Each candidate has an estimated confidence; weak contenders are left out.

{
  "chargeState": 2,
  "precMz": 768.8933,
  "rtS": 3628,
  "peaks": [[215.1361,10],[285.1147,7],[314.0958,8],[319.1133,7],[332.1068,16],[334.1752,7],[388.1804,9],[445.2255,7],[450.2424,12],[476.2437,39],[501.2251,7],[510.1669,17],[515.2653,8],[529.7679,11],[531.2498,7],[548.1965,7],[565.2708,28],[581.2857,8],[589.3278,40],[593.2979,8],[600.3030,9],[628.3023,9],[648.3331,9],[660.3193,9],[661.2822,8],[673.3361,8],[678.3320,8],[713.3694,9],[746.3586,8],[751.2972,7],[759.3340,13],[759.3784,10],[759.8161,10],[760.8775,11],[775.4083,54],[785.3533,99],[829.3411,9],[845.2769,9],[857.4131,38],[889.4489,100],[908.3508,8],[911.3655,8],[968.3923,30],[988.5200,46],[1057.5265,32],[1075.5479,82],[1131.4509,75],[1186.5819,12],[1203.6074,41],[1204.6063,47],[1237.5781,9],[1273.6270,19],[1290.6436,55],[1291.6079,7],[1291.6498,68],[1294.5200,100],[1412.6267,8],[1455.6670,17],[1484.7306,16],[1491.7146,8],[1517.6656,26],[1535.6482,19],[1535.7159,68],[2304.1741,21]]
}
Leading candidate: FVSQSVNWITAER
Match probability: 0.99
Calculated monoisotopic mass: 1535.7732 Da; Mass error: -0.8 ppm; Cleavages seen: 8 of 12; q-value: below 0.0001; Protein: Ladderlectin (LOC113109305, A0A6P6Q9E7); Measured neutral mass: 1535.772 Da; Residues whose order the peaks leave open: F1-V2, T10-R13
Peak identities: 476.2437 (y_4), 589.3278 (y_5), 775.4083 (y_6), 889.4489 (y_7), 445.2255 (y_7^2+), 988.5200 (y_8), 1075.5479 (y_9), 1203.6074 (y_10), 1290.6436 (y_11), 334.1752 (b_3), 648.3331 (b_6), 529.7679 (y_9-17^2+), 1186.5819 (y_10-17), 593.2979 (y_10-18^2+), 531.2498 (b_5-18), 1204.6063 (y_10 13C), 1291.6498 (y_11 13C)

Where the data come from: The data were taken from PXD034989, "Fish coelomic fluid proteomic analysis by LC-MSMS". The digestion used trypsin. The peptides were measured on timsTOF Pro.